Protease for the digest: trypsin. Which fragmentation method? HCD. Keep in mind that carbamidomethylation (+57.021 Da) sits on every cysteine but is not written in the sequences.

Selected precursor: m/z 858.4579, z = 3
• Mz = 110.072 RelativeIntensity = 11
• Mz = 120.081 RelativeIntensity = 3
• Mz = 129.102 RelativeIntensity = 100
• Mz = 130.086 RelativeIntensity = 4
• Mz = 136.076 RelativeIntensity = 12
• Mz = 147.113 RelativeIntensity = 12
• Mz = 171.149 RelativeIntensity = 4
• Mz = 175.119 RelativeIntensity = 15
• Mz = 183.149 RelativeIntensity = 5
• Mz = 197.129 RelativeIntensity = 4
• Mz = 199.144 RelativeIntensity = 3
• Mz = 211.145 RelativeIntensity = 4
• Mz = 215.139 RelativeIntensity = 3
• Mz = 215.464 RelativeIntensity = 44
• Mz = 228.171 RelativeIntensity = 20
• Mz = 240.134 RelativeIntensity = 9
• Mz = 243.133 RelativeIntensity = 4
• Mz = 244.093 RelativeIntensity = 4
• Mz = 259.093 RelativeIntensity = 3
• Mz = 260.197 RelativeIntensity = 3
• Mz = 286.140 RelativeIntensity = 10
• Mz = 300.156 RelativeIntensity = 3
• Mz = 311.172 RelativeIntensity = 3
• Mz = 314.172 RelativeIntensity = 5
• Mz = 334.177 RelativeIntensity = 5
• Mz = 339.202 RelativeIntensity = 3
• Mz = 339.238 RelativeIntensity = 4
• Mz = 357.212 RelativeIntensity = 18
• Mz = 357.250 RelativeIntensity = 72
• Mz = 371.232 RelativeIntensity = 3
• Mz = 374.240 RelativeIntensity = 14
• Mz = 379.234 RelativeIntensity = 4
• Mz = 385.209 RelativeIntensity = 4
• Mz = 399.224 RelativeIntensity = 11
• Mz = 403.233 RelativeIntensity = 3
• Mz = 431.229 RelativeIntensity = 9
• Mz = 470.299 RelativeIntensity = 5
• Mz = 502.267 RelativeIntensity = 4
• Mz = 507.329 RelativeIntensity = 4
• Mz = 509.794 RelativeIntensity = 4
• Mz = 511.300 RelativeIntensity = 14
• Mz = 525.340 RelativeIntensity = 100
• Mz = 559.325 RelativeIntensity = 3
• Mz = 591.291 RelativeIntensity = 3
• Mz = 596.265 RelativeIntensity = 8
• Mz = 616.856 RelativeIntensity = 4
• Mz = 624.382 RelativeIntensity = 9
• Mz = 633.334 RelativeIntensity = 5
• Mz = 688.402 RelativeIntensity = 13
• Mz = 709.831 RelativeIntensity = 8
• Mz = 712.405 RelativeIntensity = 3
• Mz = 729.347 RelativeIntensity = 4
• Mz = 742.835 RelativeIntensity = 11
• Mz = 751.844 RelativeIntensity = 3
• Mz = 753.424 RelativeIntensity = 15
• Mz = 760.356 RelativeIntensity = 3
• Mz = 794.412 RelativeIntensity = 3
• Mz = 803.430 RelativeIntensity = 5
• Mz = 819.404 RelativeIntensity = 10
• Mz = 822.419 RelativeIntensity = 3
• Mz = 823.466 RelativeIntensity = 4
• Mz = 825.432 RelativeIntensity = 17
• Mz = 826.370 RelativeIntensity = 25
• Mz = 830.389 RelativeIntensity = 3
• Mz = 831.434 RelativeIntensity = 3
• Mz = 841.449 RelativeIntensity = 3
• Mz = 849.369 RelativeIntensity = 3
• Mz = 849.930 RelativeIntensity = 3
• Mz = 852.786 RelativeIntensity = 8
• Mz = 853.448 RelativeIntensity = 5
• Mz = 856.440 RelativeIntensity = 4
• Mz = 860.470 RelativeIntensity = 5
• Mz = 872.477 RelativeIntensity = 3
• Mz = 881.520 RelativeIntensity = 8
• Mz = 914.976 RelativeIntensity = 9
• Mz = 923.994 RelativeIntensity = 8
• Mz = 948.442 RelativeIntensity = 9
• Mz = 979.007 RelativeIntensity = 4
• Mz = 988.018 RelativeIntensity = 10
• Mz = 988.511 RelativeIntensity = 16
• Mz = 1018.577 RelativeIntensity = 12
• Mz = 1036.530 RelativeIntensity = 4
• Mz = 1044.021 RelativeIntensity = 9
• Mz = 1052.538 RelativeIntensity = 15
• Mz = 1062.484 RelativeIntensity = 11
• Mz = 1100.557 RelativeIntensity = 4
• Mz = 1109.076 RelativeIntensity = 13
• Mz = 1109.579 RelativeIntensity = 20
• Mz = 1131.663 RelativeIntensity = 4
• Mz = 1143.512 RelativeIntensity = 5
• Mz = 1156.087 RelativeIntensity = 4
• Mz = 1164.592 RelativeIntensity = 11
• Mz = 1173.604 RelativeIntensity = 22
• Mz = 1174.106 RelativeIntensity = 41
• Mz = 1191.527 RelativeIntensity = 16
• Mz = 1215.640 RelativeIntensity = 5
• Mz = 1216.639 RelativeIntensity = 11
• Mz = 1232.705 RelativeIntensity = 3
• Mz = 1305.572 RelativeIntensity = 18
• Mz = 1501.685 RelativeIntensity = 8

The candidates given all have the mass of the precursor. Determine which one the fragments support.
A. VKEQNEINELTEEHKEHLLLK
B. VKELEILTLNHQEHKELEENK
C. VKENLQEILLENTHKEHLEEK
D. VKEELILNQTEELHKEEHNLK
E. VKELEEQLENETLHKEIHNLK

Selected: E, VKELEEQLENETLHKEIHNLK. Matched b and y ions by option: 9 for A, 8 for B, 8 for C, 10 for D and 21 for E.

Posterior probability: 0.99
Assigned peaks: 110.072 (immonium H) | 129.102 (y1-H2O) | 130.086 (y1-NH3) | 147.113 (y1) | 211.145 (b2-NH3) | 228.171 (b2) | 260.197 (y2) | 339.202 (b3-H2O) | 357.212 (b3) | 371.232 (int(KEL)) | 374.240 (y3) | 470.299 (b4) | 509.794 (y8++) | 511.300 (y4) | 616.856 (y10++) | 624.382 (y5) | 753.424 (y6) | 794.412 (y13-NH3++) | 825.432 (y20+++) | 852.786 (precursor-NH3+++) | 856.440 (b7) | 881.520 (y7) | 914.976 (y15-NH3++) | 979.007 (y16-H2O++) | 988.018 (y16++) | 988.511 (y16++ M+1) | 1018.577 (y8) | 1044.021 (y17-NH3++) | 1052.538 (y17++) | 1100.557 (b18++) | 1109.076 (y18++) | 1109.579 (y18++ M+1) | 1131.663 (y9) | 1164.592 (y19-H2O++) | 1173.604 (y19++) | 1174.106 (y19++ M+1) | 1232.705 (y10)